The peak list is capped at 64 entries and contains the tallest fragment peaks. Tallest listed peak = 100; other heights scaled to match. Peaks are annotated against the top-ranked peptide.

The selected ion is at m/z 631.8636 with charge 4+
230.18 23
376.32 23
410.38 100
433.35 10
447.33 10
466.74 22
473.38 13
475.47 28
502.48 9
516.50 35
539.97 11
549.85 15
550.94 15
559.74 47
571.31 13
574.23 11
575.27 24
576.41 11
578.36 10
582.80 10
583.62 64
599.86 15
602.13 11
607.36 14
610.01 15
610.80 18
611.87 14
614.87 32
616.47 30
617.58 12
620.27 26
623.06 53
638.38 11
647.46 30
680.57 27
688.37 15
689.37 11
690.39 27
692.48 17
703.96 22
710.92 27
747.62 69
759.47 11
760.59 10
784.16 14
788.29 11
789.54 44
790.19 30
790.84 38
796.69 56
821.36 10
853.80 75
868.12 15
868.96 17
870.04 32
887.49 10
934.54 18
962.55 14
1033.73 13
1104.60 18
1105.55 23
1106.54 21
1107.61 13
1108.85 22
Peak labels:
* 376.32 = y1 +K[TMT6plex]
* 475.47 = y4^2 +SEK[TMT6plex]
* 539.97 = y5^2 +E
* 583.62 = y6^2 +S
* 703.96 = y8^2 +IQ
* 747.62 = y9^2 +S
* 796.69 = y10^2 +V
* 853.80 = y11^2 +L
* 647.46 = b3 +[TMT6plex]-RNF
* 410.38 = b5^2 +GD
* 466.74 = b6^2 +L
* 516.50 = b7^2 +V
* 559.74 = b8^2 +S
* 616.47 = b9^2 +I
* 680.57 = b10^2 +Q
* 550.94 = b8-H2O^2
Proposed sequence: [TMT6plex]-RNFGDLVSIQSESEK[TMT6plex]K[TMT6plex]
Match confidence: 0.99
PTMs: a TMT 6/10/11-plex tag on the N-terminus, a TMT 6/10/11-plex tag on K15 and a TMT 6/10/11-plex tag on K16
Molecular formula: C102[13C]12H189N26[15N]3O34
Precursor error: -0.5 ppm
Intensity explained: 43%
Backbone bonds with an ion: 10 of 15
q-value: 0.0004
Species: Homo sapiens
Neutral mass: 2523.425 Da
Residues whose order the peaks leave open: R1-F3, G4-D5, S13-K15

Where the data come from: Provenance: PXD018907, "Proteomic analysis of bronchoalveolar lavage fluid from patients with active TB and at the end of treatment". Material from Homo sapiens was analysed. BALF supernatant filtered, concentrated, albumin/IgG depleted, acetone precipitated, FASP trypsin digestion, TMT 10-plex labelling, pooled, C18 StageTip high-pH fractionation (10 fractions); nanoLC C18, Orbitrap Fusion Lumos, positive DDA SPS-MS3. Experimental condition: material: bronchoalveolar lavage fluid supernatant; mixed groups: active TB pretreatment and end of treatment in one TMT set; extract: albumin and IgG depleted, C18 StageTip fractionated peptides; fraction: fraction 6. Proteins were proteolysed with trypsin. For these measurements the instrument was Orbitrap Fusion Lumos and fragmentation was done by CID. Fragment masses are of low resolution, good to about 0.5 m/z.